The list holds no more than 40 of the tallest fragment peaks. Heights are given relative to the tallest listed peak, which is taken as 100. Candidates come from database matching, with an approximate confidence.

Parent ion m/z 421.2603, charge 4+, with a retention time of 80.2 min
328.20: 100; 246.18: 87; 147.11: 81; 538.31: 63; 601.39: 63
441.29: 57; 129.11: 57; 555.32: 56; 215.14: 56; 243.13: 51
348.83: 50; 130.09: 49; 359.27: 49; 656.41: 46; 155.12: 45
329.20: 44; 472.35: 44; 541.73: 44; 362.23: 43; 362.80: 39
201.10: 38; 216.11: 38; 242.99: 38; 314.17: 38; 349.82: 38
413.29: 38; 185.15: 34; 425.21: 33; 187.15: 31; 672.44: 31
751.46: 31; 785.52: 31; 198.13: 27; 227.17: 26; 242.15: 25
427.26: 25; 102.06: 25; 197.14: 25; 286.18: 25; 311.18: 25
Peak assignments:
y1 +K: 147.11
y2 +V: 246.18
y3 +L: 359.27
y4 +L: 472.35
y5 +E: 601.39
y6 +A: 672.44
y7 +I: 785.52
b4: 328.20
b5 +L: 441.29
b6-NH3: 538.31
a5: 413.29
int(IAE): 314.17
int(IAEL): 427.26
imm E: 102.06
Proposed peptides:
  KGAALNTIQIAELLVK [near certain]
PTMs: none
Molecular formula: C76H136N20O22
Error: -1.0 ppm
Share of listed intensity explained: 42%
Bonds covered: 9 of 15
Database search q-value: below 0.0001
Protein match: Aspartate-semialdehyde dehydrogenase (asd, P0C1D8)
Residues: 329-344
Order taken from the database: K1-A4, N6-Q9

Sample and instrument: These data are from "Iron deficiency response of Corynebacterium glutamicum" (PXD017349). The sample was prepared from Corynebacterium glutamicum ATCC 13032. Proteolytic enzyme: trypsin. These spectra were measured on TripleTOF 6600.